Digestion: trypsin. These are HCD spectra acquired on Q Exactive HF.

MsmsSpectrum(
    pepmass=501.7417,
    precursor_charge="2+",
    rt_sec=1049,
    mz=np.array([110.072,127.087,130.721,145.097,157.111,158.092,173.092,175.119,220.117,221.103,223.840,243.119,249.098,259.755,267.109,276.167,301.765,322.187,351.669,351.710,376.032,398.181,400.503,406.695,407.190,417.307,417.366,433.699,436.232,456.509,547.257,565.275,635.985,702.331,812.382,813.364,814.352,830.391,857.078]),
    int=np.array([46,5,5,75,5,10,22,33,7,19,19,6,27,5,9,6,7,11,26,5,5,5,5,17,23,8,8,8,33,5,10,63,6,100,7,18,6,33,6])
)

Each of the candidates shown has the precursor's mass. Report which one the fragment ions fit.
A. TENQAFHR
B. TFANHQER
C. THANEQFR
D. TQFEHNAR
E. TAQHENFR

The answer is E.

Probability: 0.99
Labelled peaks:
| m/z | ion |
|---|---|
| 110.072 | immonium H |
| 145.097 | a2 |
| 158.092 | y1-NH3 |
| 173.092 | b2 |
| 175.119 | y1 |
| 249.098 | internal HE-H2O |
| 267.109 | internal HE |
| 322.187 | y2 |
| 351.669 | y5++ |
| 406.695 | y6-H2O++ |
| 407.190 | y6-NH3++ |
| 436.232 | y3 |
| 547.257 | y4-H2O |
| 565.275 | y4 |
| 702.331 | y5 |
| 812.382 | y6-H2O |
| 813.364 | y6-NH3 |
| 830.391 | y6 |